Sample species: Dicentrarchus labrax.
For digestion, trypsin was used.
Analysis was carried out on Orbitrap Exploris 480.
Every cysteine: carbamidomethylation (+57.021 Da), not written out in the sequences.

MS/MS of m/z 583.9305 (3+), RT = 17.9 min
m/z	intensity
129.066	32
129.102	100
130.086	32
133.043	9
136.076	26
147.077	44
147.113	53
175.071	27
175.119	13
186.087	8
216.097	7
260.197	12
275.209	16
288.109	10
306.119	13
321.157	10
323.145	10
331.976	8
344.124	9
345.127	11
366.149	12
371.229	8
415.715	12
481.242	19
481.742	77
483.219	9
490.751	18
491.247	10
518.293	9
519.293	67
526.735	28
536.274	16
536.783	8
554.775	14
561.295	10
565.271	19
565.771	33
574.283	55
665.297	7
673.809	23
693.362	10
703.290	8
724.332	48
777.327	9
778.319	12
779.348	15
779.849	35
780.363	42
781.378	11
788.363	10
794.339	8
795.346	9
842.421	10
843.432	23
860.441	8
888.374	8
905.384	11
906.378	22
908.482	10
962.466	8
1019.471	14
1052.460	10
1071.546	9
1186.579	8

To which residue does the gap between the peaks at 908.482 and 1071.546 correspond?
The match is tyrosine (Y): gap 163.064, residue mass 163.063.

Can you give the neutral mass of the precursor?
1748.770 Da, which is the difference m/z − 1.00728 multiplied by 3.

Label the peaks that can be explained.
129.102 [y1-H2O], 130.086 [y1-NH3], 133.043 [imm(C(cam))], 136.076 [imm(Y)], 147.077 [a2], 147.113 [y1], 175.071 [b2], 275.209 [y2], 483.219 [y11+++], 518.293 [y4], 536.274 [y8++], 665.297 [y10-NH3++], 673.809 [y10++], 724.332 [y11++], 779.348 [y12-H2O++], 779.849 [y12-NH3++], 788.363 [y12++], 908.482 [y7], 1071.546 [y8], 1186.579 [y9]

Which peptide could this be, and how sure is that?
SSQTCN(deam)YKFDNEKK
Confidence in the match: very strong, 99%